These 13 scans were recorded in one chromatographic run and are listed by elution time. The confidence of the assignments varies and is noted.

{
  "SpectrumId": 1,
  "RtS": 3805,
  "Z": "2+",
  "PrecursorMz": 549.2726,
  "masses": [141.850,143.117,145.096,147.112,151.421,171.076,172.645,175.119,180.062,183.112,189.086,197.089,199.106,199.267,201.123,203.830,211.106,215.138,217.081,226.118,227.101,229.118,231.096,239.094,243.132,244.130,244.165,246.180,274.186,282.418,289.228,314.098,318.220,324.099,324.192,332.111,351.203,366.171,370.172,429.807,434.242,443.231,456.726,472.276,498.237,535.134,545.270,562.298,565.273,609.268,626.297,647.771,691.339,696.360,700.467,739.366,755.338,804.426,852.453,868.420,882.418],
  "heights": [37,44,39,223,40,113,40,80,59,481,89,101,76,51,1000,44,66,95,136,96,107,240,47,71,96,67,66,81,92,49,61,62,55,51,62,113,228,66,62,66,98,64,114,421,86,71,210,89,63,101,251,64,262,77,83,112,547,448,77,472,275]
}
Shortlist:
- EVLEQM[Oxidation]GFK isolated at M+1 (confidence 99%)
Matched intensity: 50% | Measured neutral mass: 1096.531 Da (M+1 peak)
Annotation: a2 (201.123), y6 (755.338), y7 (868.420), y7-CH4SO (804.426), y6-CH4SO (691.339), y5 (626.297), b2 (229.118), y3 (351.203), y1 (147.112), b7-CH4SO (739.366), y5-NH3 (609.268), y4-CH4SO (434.242), y5-CH4SO (562.298), y4 (498.237), b2-H2O (211.106), b3-H2O (324.192)

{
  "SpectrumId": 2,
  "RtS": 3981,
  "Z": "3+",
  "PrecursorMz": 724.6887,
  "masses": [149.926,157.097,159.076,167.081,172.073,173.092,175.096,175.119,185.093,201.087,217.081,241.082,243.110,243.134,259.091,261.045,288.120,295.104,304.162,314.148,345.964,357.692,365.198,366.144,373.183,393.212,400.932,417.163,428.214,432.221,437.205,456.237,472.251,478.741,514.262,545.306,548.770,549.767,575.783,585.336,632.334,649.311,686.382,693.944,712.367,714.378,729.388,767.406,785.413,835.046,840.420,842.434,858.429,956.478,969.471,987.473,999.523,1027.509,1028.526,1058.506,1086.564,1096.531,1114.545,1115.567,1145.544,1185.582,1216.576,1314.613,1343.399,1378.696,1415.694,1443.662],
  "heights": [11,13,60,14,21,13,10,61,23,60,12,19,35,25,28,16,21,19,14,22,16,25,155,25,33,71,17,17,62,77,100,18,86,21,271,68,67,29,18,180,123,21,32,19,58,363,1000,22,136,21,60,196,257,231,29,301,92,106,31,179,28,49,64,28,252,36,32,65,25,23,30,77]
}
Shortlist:
- DTARGITAVMGENVM[Oxidation]FDVTK isolated at M+1 (confidence 45%)
Measured neutral mass: 2171.044 Da (M+1 peak)
Annotation: y7++ (428.214), y19++ (1028.526), b14 (1415.694), y8 (969.471), y9++ (549.767), b3 (288.120), b2 (217.081)

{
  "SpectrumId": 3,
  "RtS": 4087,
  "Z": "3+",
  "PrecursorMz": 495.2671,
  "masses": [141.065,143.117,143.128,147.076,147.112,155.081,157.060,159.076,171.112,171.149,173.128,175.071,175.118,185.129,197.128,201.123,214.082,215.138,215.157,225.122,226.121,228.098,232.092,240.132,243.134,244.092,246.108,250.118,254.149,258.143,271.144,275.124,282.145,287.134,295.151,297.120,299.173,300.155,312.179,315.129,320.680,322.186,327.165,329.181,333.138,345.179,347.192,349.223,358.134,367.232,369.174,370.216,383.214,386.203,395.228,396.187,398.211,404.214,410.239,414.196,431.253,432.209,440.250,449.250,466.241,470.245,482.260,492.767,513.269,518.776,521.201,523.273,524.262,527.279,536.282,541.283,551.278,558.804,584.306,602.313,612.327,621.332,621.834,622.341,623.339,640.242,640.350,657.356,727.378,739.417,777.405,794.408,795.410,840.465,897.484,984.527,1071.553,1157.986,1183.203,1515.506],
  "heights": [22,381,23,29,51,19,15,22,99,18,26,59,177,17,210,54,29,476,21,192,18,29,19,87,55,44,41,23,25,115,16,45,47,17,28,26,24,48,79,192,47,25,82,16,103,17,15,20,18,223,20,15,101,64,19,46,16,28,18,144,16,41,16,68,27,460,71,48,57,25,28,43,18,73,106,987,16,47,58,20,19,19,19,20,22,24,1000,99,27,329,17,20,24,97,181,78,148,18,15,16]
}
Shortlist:
- IGSSIRPDLMTHR isolated at M+1 (confidence 70%)
Measured neutral mass: 1482.779 Da (M+1 peak)
Annotation: a2 (143.117), y1 (175.118), b3 (258.143), y5 (657.356), b2 (171.112), b3-H2O (240.132), b4-H2O (327.165), y2 (312.179), b10-NH3++ (527.279), y8++ (513.269), y2-NH3 (295.151), b6-NH3++ (299.173), b4 (345.179), b5-H2O (440.250), y5++ (329.181)

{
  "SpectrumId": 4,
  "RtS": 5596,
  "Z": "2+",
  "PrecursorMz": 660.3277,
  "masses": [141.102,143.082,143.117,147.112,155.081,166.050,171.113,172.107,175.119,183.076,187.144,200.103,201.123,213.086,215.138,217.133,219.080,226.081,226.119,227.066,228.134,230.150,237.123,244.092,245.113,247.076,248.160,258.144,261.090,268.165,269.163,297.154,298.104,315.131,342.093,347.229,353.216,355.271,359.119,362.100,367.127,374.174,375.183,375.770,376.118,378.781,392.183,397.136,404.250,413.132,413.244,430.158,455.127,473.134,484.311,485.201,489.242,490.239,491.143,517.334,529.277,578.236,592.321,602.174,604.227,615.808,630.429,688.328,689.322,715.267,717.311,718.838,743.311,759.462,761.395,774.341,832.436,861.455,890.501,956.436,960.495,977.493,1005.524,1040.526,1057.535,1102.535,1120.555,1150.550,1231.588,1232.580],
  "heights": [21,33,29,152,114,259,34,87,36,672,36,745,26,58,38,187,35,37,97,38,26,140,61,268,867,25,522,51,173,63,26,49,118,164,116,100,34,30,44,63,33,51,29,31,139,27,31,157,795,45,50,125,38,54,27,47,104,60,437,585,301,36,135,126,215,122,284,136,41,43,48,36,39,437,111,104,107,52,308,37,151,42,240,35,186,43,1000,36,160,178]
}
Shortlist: no reliable match
Measured neutral mass: 1318.641 Da

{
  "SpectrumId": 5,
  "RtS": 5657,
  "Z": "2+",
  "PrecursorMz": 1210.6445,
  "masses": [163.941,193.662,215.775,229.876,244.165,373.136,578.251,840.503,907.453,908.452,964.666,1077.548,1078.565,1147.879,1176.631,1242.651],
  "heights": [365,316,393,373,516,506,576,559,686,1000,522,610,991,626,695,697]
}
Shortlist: none found
Measured neutral mass: 2419.274 Da

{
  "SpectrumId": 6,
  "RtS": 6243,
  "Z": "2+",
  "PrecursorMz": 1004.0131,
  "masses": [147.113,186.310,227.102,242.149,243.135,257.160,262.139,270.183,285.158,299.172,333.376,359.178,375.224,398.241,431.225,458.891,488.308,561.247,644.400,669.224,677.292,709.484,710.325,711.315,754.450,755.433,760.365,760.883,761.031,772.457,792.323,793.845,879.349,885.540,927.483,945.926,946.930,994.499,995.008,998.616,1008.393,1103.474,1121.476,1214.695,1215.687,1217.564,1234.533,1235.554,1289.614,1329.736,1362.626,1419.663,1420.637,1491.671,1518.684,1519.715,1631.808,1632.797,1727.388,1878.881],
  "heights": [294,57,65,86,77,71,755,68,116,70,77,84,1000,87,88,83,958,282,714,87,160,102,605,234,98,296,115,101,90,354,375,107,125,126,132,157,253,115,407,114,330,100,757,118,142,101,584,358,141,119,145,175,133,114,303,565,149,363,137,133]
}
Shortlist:
- KTGGSMDDSELIQGVIIDK isolated at M+1 (confidence 99%)
Matched intensity: 68% | Measured neutral mass: 2006.012 Da (M+1 peak)
Annotation: y3 (375.224), y4 (488.308), b11 (1121.476), y2 (262.139), y6 (644.400), b14++ (710.325), precursor-NH3++ (995.008), b8 (792.323), y7 (772.457), b10 (1008.393), b15 (1518.684), y7-NH3 (755.433), y1 (147.113), b11++ (561.247), b14 (1419.663), b7 (677.292), b16 (1631.808), b13 (1362.626), y8 (885.540), b9 (879.349), y12 (1329.736), y11 (1214.695), QGV internal (285.158), precursor-H2O++ (994.499), y9 (998.616), b11-H2O (1103.474), y7-H2O (754.450), b5 (431.225), IQGV internal (398.241), IQ internal (242.149), EL internal (243.135), IQG internal (299.172), GVI internal (270.183)

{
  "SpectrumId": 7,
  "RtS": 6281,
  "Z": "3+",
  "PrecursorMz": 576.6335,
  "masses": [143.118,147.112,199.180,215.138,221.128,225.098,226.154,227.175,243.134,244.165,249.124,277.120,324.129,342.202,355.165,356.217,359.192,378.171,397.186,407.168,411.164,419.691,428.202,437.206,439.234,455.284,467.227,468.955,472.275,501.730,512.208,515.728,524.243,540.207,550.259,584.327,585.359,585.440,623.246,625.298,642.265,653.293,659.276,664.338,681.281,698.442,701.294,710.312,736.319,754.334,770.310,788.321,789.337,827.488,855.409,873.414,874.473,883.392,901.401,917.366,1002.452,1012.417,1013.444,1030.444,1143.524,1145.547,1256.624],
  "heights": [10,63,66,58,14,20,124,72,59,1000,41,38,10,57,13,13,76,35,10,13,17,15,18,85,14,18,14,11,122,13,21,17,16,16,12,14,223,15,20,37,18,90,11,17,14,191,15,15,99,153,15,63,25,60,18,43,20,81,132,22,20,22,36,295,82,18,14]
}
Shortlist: no peptide assigned
Measured neutral mass: 1726.879 Da

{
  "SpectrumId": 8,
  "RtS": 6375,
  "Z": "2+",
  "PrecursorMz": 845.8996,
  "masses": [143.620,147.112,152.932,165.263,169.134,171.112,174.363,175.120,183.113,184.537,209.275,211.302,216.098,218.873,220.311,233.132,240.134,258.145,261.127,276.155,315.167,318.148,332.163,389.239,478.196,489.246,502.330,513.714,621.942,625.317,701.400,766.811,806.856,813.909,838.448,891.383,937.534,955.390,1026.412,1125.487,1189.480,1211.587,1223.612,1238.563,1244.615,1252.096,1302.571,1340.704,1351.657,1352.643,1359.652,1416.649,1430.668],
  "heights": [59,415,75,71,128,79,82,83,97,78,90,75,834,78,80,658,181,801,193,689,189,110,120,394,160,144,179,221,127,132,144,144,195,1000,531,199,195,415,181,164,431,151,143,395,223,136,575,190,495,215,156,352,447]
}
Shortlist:
- M[Oxidation]LADTGNVDAYLIEK and a sodium ion in place of a proton (+21.982 Da), position not fixed by the fragments (confidence 90%)
Measured neutral mass: 1689.785 Da
Annotation: y2-H2O (258.145), y2 (276.155), a2 (233.132), b12 (1302.571), b13-CH4SO (1351.657), y13 (1430.668), b11 (1189.480), y1 (147.112), b9 (955.390), b12-CH4SO (1238.563), y3 (389.239), y11 (1244.615), b9-CH4SO (891.383), b2 (261.127), b10 (1026.412), y4 (502.330), b11-CH4SO (1125.487), y12 (1359.652), b3 (332.163)

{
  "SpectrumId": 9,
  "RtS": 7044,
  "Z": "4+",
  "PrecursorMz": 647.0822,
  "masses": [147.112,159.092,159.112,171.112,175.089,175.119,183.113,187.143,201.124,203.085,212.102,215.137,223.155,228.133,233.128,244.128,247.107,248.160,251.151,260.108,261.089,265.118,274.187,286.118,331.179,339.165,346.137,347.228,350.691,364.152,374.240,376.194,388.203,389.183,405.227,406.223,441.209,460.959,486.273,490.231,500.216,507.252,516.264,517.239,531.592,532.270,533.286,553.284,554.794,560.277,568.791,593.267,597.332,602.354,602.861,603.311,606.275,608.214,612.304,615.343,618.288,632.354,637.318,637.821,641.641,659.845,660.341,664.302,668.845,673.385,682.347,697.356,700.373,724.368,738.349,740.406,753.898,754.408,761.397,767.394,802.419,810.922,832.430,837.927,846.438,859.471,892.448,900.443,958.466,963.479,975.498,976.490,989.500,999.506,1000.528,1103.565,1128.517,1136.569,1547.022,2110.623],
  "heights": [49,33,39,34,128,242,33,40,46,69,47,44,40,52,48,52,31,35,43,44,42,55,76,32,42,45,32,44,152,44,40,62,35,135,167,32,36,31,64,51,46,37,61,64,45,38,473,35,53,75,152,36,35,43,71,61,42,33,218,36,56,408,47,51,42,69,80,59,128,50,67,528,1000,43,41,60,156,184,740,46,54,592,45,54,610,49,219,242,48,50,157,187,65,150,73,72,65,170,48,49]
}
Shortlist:
- TLRDGIEDVHSLGLTAMEVQ[Deamidated]MLR (confidence 80%)
- TLRDGIEDVHSLGLTAMEVQMLR isolated at M+1 (confidence 10%)
Measured neutral mass: 2584.300 Da
Annotation for the first candidate: b13++ (697.356), y1 (175.119), b8 (900.443), y16-NH3++ (892.448), b11++ (612.304), b10 (1136.569), b14++ (753.898), b10++ (568.791), b9 (999.506), b12++ (668.845), b12-H2O++ iso1 (660.341), b10-NH3++ (560.277), b12-H2O++ (659.845), b2 (215.137), a2 (187.143)

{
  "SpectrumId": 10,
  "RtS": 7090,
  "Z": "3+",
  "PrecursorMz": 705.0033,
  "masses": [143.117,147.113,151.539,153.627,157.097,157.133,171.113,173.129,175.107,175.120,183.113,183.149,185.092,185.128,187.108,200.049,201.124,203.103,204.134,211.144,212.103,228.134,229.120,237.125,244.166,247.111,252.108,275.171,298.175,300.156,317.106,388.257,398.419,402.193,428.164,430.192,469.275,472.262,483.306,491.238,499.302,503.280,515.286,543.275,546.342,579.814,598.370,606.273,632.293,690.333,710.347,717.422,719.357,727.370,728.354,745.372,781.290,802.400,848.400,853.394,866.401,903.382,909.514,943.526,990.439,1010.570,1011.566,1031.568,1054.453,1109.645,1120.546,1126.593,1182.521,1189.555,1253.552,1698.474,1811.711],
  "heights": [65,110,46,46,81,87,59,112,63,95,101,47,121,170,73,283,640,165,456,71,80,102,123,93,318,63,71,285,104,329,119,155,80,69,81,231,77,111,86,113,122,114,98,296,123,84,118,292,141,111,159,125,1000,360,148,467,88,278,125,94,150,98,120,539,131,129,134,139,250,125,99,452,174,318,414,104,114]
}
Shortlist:
- TTLSDNLIAGAGMM[Oxidation]SEDLAGK isolated at M+2 (confidence 85%)
Matched intensity: 44% | Measured neutral mass: 2111.988 Da (M+2 peak)
Annotation: y7 (719.357), b7 (745.372), y2 (204.134), y13 (1253.552), b7-H2O (727.370), DLA internal (300.156), y13-CH4SO (1189.555), y3 (275.171), y8-CH4SO (802.400), y10 (1054.453), LSDN internal (430.192), y12 (1182.521), b2 (203.103), y4 (388.257), y8 (866.401), b7-NH3 (728.354), b6 (632.293), b2-H2O (185.092), y5 (503.280), y1 (147.113), b3-H2O (298.175), y2-NH3 (187.108), a2 (175.107)

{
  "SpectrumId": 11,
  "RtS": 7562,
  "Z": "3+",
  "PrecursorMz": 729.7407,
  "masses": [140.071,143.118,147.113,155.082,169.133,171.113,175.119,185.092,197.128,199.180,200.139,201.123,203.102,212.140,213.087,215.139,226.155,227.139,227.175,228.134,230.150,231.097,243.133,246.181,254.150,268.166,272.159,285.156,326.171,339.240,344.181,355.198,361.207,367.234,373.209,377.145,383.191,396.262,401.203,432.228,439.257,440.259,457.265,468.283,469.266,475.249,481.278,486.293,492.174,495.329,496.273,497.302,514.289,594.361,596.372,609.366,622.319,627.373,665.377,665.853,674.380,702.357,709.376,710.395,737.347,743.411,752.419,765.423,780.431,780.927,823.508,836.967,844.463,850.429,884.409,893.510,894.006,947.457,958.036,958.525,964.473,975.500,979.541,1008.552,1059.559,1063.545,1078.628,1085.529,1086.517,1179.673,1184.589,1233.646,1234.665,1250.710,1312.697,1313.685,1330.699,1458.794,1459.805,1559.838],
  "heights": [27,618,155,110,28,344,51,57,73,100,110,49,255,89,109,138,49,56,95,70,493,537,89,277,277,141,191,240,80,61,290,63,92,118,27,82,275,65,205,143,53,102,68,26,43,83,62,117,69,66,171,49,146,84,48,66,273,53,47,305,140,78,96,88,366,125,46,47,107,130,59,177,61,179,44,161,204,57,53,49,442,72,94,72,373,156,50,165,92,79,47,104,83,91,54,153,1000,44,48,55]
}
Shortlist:
- GITELITKPGLVNLDFNDVK isolated at M+1 (confidence 99%)
Matched intensity: 77% | Measured neutral mass: 2186.200 Da (M+1 peak)
Annotation: y12 (1330.699), a2 (143.118), TE internal (231.097), TK internal (230.150), y8 (964.473), y6 (737.347), b2 (171.113), y12++ (665.853), y3-NH3 (344.181), y2 (246.181), b3-H2O (254.150), b4-H2O (383.191), y5 (622.319), TE-CO internal (203.102), b4 (401.203), y16++ iso1 (894.006), b3 (272.159), y7 (850.429), y15++ (836.967), b5-H2O (496.273), y16++ (893.510), y9 (1063.545), y1 (147.113), y12-NH3 (1313.685), b5 (514.289), PGL internal (268.166), IT internal (215.139), y14++ iso1 (780.927), PGLV internal (367.234), a5 (486.293), PG internal (155.082), NL-CO internal (200.139), TE-H2O internal (213.087), y14++ (780.431), y11 (1233.646), LI-CO internal (199.180), LI internal (227.175), y3 (361.207), TK-H2O internal (212.140), EL internal (243.133), y19+++ (710.395), PGLVNL internal (594.361), y4 (475.249), DFN internal (377.145), IT-H2O internal (197.128), y18++ (1008.552), NL internal (228.134), DFND internal (492.174), ITEL internal (457.265), b6-H2O (609.366), KPGL internal (396.262), PGLVN internal (481.278), y14 (1559.838), y12-H2O (1312.697), b6 (627.373), y17++ (958.036), KP internal (226.155), y13 iso1 (1459.805), y13 (1458.794), a4 (373.209), b9-H2O++ (468.283)

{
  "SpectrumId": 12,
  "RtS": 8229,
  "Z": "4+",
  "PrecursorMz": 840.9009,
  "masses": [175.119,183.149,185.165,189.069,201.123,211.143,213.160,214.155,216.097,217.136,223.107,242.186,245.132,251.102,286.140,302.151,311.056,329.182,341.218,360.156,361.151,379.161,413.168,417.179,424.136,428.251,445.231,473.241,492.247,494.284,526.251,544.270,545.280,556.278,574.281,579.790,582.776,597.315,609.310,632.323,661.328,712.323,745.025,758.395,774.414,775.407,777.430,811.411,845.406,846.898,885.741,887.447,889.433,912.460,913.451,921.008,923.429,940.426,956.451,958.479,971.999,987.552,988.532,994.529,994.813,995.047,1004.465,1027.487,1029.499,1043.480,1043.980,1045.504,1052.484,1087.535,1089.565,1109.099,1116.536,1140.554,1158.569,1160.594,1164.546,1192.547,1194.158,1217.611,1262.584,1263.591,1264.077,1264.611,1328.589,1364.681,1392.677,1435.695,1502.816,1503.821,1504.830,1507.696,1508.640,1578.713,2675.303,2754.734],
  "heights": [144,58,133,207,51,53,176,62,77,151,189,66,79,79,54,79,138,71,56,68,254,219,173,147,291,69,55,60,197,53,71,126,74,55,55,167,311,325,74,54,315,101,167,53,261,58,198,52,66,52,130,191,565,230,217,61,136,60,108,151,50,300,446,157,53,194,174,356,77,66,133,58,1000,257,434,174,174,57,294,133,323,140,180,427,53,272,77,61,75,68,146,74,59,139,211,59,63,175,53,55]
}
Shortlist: no confident match
Measured neutral mass: 3359.574 Da

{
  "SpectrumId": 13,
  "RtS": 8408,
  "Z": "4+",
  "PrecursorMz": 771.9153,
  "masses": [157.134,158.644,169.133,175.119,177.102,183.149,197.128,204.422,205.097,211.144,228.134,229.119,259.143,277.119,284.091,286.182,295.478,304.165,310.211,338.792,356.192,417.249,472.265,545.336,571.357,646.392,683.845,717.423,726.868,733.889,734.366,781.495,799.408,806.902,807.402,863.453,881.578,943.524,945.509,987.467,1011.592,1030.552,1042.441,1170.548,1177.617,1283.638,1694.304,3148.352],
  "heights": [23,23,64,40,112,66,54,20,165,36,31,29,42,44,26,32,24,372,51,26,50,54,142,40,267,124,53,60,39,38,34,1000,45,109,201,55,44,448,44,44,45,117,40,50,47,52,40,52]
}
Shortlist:
- VQQIDEAKEEITVELFEAMVPIPVTVR isolated at M+1 (confidence 90%)
Matched intensity: 45% | Measured neutral mass: 3083.632 Da (M+1 peak)
Annotation: y7 (781.495), y5 (571.357), b14++ iso1 (807.402), b14++ (806.902), b15++ (863.453), b12-H2O++ (683.845), b11 (1283.638), VPI internal (310.211), b10 (1170.548), b3 (356.192), y21-NH3++ (1177.617), y9 (1011.592), y1 (175.119), y5++ (286.182), b2 (228.134)

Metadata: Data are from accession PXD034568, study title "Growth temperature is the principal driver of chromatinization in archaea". The study asks what drives the large variation in nucleoid-associated protein (NAP) abundance across archaea, combining phylogenomics with quantitative proteomics. This deposit holds whole-cell extract proteomes of Methanomassiliicoccus luminyensis, used to measure relative NAP investment as a fraction of total protein. Experimental condition: organism: Methanomassiliicoccus luminyensis; strain: DSM 25720; material: cells; extract: whole cell extract; time: 10 days growth. Digestion of the proteins employed trypsin. Instrument: Q Exactive (fragmentation by HCD).